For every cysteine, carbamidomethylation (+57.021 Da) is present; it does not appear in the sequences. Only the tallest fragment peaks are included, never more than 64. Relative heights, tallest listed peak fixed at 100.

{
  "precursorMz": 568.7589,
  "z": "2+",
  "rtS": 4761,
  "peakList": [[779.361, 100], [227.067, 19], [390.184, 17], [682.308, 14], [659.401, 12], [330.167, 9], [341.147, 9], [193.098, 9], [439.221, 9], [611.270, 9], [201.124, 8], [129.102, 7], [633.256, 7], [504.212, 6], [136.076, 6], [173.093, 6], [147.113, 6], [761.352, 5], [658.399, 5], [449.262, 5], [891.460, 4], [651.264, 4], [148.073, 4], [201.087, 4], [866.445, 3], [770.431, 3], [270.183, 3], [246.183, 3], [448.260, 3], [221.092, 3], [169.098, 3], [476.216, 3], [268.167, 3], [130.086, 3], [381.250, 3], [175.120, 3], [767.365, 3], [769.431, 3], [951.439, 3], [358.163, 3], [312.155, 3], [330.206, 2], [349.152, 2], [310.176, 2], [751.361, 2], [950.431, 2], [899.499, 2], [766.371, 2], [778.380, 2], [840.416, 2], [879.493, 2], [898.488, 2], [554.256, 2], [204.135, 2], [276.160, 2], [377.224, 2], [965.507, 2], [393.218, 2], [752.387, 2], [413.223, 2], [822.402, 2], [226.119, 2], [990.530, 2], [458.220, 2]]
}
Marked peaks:
y1-H2O	129.102
y1-NH3	130.086
Imm-Y	136.076
y1	147.113
int(PA)	169.098
int(PAG)	226.119
b2-H2O	227.067
y2	276.160
a3	330.167
int(PAGD)	341.147
b3	358.163
y7++	390.184
y3	439.221
int(PAGDY)	504.212
y5	611.270
int(PAGDYE)	633.256
y6	682.308
y7-H2O	761.352
y7	779.361
Likeliest peptide: [Acetyl]-SDIPAGDYEK
Certainty: 99%
Monoisotopic mass: 1135.5033 Da; Precursor mass error: -0.1 ppm; Explained intensity: 62%; Bonds covered: 6 of 9; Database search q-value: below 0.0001; Protein: Cytochrome c 2.1 (cyc-2.1, P19974); Residues: 2-11; Protein's organism: Caenorhabditis elegans; Precursor neutral mass: 1135.503 Da
Another precursor seems to contribute: GYQQPIAMVK [z=2] - b2 221.092, y2 246.183, b3 349.152, y3 377.224, y4 448.260, y6 658.399

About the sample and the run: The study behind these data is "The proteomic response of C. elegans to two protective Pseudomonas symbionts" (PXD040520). The sample was prepared from Caenorhabditis elegans. Sample details: material: whole body; genotype: wild type; treatment: Pseudomonas lurida MYb11; time: 12 h post L4 (young adult); medium: peptone-free medium plates. Protease: trypsin. Mass spectrometer: Orbitrap Fusion Lumos. Fragmentation method: HCD.